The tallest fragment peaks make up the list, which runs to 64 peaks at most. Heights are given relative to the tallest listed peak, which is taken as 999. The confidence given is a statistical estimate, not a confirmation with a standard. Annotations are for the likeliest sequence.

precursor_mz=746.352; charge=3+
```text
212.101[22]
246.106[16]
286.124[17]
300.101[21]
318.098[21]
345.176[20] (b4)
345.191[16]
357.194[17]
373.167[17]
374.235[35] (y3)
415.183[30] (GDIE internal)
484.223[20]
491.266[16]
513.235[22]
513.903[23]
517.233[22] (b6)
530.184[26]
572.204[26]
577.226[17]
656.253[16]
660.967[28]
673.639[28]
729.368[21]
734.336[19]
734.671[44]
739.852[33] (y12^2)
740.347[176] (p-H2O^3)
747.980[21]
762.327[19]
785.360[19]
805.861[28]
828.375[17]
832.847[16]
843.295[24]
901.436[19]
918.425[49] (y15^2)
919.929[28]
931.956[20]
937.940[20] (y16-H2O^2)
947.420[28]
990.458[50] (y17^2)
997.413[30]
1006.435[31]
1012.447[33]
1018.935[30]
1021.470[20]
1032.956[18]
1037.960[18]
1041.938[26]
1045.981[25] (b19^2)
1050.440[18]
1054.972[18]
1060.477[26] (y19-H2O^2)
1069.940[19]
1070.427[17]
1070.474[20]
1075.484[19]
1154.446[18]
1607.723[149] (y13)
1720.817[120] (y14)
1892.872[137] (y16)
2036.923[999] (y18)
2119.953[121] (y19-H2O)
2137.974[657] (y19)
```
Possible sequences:
  VTGSGDIEFNEDVNRDDLNK (99%)
Share of listed intensity explained: 72%
Bond coverage: 10 of 19
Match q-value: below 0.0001
Protein match: Outer membrane protein beta-barrel domain-containing protein (Fjoh_2314, A5FHH3)
Organism: Flavobacterium johnsoniae

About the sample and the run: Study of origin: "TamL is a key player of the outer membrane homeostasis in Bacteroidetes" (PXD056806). Sample: Flavobacterium johnsoniae. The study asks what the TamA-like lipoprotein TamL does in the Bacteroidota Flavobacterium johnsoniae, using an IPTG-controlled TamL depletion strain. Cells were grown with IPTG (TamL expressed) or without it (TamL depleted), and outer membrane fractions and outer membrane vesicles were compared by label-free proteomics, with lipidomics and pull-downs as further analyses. Sample conditions: medium: CYE medium. Proteolytic enzyme: trypsin. MS/MS acquired on timsTOF Pro.